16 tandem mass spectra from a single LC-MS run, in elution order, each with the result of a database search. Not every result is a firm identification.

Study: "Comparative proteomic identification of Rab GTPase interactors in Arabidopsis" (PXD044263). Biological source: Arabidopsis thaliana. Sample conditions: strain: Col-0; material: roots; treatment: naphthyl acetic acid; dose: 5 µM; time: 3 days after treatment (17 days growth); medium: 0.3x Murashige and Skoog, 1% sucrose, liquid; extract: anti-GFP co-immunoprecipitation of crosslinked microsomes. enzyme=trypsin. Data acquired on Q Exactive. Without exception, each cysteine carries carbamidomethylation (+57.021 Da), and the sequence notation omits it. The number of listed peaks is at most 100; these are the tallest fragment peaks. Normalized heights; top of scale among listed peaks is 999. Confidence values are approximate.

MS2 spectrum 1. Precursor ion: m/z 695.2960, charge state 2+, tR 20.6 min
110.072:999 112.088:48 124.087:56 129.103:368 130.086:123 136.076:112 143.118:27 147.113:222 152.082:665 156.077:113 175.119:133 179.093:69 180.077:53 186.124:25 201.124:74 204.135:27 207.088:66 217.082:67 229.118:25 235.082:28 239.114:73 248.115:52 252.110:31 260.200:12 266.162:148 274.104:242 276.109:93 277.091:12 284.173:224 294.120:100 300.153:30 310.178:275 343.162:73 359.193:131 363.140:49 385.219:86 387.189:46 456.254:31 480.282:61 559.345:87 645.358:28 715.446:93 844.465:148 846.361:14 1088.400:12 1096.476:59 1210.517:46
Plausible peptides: no peptide assigned
Observed mass: 1388.577 Da

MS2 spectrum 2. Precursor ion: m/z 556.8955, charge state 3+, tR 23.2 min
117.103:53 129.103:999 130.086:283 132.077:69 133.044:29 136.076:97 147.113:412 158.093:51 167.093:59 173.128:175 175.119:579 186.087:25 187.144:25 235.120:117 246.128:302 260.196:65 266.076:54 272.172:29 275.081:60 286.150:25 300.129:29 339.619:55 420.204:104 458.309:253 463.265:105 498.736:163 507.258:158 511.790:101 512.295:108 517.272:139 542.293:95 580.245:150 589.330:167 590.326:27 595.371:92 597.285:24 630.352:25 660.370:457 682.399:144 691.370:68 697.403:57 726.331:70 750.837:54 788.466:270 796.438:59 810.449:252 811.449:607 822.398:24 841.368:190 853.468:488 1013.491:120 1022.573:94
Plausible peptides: none found
Observed mass: 1667.665 Da

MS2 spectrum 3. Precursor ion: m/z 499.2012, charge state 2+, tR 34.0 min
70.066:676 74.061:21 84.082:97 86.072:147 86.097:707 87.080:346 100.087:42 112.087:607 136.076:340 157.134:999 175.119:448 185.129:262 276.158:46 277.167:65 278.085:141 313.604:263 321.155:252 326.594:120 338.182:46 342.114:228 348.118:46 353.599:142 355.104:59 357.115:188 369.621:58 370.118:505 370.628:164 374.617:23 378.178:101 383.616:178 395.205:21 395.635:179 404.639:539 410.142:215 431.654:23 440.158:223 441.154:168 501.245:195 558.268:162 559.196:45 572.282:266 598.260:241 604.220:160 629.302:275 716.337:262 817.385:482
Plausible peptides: no peptide assigned
Observed mass: 996.388 Da

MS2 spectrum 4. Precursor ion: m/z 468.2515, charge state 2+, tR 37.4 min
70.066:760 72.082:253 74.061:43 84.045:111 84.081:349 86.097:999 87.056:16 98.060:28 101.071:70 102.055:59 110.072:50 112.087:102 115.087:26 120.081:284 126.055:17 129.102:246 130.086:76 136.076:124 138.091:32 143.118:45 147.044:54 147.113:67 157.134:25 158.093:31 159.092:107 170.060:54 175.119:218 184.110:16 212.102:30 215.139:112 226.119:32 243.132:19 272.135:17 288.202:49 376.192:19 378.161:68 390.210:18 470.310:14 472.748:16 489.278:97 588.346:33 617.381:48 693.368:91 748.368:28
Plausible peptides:
1. LEGFISNR: 0.50
2. anything else: 0.50
Observed mass: 934.488 Da
Peaks accounted for:
| m/z | ion |
|---|---|
| 84.05 | Imm-E-H2O |
| 86.10 | Imm-L/I |
| 87.06 | Imm-N |
| 102.06 | Imm-E |
| 112.09 | Imm-R-NH3 |
| 120.08 | Imm-F |
| 158.09 | y1-NH3 |
| 175.12 | y1 |
| 215.14 | a2 |
| 243.13 | b2 |
| 272.14 | y2-NH3 |
| 376.19 | y3 |
| 489.28 | y4 |
| 693.37 | y6 |

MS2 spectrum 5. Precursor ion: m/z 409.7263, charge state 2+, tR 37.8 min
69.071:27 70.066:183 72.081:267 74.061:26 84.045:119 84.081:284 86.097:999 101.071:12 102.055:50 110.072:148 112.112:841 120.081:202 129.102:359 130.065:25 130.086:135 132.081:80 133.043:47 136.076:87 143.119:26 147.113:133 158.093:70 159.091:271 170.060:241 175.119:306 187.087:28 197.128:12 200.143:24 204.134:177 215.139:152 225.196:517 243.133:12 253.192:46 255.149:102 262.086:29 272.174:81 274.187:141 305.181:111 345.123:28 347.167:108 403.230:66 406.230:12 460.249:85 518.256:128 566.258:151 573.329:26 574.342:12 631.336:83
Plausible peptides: unidentified
Observed mass: 817.438 Da

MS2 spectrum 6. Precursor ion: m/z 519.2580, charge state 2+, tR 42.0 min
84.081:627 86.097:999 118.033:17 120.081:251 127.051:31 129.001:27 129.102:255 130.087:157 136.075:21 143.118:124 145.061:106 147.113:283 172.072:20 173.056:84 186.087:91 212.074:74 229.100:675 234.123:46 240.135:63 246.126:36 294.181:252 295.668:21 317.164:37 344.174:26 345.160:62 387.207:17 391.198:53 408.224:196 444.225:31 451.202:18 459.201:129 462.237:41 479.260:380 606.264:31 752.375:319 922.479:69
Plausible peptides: no reliable match
Observed mass: 1036.501 Da

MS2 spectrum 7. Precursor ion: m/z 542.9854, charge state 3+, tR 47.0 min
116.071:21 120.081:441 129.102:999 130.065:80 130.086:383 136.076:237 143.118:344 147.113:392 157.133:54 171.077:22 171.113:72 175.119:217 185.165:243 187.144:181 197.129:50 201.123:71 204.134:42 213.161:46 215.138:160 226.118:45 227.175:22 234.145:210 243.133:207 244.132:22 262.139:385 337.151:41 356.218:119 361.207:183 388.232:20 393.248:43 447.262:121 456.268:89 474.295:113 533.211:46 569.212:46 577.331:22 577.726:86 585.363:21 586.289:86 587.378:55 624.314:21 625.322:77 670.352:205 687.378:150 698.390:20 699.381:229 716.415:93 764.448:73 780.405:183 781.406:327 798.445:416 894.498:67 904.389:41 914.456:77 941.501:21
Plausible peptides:
1. VLDRGEKIELLVDK: 0.99
Modifications: none | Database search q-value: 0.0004 | Observed mass: 1625.934 Da | Order not shown by the fragments: D3-E6
Peaks accounted for:
| m/z | ion |
|---|---|
| 129.10 | y1-H2O |
| 130.09 | y1-NH3 |
| 147.11 | y1 |
| 185.17 | a2 |
| 213.16 | b2 |
| 215.14 | IE-CO internal |
| 227.18 | LL internal |
| 243.13 | IE internal |
| 244.13 | y2-H2O |
| 262.14 | y2 |
| 356.22 | IEL internal |
| 361.21 | y3 |
| 447.26 | b8-H2O^2 |
| 456.27 | b8^2 |
| 474.30 | y4 |
| 577.33 | b10^2 |
| 587.38 | y5 |
| 670.35 | b6 |
| 699.38 | y6-NH3 |
| 716.42 | y6 |
| 764.45 | y13^2 |
| 798.45 | b7 |
| 894.50 | b8-NH3 |

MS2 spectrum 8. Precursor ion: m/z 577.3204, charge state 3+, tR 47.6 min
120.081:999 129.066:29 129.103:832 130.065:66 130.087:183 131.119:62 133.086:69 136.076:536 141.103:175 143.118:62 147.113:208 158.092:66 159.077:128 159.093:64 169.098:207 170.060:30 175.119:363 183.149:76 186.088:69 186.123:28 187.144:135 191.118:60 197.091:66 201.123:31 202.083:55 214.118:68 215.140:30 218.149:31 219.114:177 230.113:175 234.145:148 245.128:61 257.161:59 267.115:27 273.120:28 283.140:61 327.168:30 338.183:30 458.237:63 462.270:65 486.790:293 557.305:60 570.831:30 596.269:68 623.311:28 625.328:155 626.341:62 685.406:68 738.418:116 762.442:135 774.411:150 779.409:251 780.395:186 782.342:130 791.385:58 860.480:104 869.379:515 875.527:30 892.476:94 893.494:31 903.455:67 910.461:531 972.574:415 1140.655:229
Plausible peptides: not identified
Observed mass: 1728.939 Da

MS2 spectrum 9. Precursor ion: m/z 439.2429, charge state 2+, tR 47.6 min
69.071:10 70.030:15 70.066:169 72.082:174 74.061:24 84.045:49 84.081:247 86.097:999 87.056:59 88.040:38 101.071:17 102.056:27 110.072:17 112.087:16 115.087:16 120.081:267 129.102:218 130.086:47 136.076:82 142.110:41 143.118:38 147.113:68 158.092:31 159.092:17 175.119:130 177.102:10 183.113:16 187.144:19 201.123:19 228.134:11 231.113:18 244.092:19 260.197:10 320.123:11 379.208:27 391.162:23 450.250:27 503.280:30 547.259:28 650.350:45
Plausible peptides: not identified
Observed mass: 876.471 Da

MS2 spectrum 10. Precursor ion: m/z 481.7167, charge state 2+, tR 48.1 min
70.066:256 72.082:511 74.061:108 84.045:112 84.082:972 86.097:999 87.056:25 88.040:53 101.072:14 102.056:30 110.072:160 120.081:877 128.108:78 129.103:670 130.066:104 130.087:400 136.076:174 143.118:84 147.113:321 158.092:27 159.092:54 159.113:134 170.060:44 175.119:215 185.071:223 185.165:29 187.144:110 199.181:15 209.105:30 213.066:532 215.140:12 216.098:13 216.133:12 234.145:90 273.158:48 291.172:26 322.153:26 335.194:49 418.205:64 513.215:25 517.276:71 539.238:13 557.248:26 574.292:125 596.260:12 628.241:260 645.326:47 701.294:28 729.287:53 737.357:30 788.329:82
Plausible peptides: unassigned
Observed mass: 961.419 Da

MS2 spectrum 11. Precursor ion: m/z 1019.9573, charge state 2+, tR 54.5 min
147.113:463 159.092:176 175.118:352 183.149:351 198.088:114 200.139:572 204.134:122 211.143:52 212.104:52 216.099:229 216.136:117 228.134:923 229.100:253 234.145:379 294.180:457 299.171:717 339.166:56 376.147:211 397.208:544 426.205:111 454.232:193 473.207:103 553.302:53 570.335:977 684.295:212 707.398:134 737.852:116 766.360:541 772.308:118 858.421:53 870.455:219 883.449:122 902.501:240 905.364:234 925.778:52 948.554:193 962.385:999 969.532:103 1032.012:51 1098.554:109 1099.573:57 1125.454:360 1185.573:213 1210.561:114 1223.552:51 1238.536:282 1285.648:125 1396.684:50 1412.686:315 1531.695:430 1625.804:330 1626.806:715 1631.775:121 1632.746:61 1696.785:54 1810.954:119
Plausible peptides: unknown
Observed mass: 2037.900 Da

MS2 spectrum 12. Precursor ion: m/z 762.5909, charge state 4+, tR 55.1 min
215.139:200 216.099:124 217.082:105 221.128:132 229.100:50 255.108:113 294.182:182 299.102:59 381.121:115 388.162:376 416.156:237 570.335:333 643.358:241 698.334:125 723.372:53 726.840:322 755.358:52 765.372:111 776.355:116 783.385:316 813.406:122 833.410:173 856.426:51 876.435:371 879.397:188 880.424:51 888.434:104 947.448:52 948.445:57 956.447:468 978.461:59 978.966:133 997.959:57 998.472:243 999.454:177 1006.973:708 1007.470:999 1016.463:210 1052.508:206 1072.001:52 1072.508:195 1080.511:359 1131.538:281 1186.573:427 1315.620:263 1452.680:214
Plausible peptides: no confident match
Observed mass: 3046.334 Da

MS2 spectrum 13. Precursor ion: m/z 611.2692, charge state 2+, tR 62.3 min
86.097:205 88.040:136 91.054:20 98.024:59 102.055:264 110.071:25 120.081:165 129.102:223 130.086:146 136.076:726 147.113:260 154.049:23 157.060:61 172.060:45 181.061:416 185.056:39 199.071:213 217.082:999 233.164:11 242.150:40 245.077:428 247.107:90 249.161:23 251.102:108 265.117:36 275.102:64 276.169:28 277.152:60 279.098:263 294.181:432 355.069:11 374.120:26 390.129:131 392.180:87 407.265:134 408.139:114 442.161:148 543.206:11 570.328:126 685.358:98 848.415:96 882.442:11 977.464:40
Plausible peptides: no reliable match
Observed mass: 1220.524 Da

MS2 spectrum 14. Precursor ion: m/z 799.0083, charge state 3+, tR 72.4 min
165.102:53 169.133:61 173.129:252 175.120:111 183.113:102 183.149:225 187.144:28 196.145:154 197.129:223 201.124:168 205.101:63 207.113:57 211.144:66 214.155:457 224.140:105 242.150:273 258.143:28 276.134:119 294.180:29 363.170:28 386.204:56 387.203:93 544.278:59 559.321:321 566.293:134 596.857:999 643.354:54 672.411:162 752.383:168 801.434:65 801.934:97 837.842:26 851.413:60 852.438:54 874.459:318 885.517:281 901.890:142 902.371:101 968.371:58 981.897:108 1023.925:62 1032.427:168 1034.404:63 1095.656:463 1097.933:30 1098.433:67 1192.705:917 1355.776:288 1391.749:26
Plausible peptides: not identified
Observed mass: 2394.003 Da
A peptide near this m/z would explain some peaks: QIYPPINVLPSLSR, 2+, precursor 798.96. Ions: y1 175.12, b2 242.15, y5 559.32, y8 885.52, y10 1095.66, y11 1192.71, y12 1355.78

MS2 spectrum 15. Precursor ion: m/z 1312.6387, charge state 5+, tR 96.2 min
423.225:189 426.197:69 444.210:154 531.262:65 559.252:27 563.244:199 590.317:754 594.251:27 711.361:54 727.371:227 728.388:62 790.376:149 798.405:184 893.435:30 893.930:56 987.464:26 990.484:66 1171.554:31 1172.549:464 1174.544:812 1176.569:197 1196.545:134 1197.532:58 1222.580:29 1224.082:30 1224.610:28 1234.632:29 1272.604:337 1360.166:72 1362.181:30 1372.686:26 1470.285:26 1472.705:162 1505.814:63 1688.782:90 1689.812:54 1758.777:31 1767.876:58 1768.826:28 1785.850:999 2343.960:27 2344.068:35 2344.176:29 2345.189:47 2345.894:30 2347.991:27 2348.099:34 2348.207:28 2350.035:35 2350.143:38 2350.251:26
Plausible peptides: no reliable match
Observed mass: 6558.157 Da

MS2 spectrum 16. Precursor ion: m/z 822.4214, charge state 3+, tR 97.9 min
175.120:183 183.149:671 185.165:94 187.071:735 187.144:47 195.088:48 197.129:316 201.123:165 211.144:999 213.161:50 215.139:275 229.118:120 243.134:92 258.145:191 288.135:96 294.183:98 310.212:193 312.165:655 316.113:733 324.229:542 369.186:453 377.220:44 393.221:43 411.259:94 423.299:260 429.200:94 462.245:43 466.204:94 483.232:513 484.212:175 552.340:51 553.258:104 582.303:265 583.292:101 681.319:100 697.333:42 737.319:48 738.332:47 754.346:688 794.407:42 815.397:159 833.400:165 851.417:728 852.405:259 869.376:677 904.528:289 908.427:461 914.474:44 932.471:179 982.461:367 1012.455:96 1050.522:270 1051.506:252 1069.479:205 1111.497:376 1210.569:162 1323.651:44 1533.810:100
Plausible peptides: not identified
Observed mass: 2464.242 Da